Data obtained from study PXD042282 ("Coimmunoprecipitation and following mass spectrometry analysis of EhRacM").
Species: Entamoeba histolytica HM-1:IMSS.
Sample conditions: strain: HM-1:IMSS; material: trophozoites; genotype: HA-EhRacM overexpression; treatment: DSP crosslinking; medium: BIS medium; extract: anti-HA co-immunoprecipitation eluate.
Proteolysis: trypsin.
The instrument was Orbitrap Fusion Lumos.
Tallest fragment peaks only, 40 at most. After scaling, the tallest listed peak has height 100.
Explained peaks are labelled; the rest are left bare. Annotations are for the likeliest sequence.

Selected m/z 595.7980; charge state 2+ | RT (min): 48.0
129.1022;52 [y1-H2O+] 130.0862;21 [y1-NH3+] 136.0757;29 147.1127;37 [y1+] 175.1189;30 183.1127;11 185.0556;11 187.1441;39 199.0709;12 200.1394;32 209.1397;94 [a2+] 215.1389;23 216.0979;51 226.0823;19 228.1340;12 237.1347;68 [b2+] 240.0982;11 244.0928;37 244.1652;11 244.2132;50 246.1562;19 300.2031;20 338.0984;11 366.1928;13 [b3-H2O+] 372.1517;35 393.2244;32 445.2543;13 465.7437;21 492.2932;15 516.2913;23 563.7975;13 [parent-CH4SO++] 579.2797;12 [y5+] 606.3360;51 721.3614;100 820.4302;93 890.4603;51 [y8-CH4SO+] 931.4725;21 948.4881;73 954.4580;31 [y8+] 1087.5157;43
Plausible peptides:
1. HVFLDGDM[Oxidation]LK: 90%
Modifications: oxidation on M8
Formula: C53H83N13O16S
Theoretical neutral mass: 1189.5801 Da
Precursor error: +1.1 ppm
Explained intensity: 29%
Cleavages seen: 3 of 9
Protein's organism: Entamoeba histolytica
Measured neutral mass: 1189.581 Da
Stretches of unproven order: H1-V2, F3-D5, G6-L9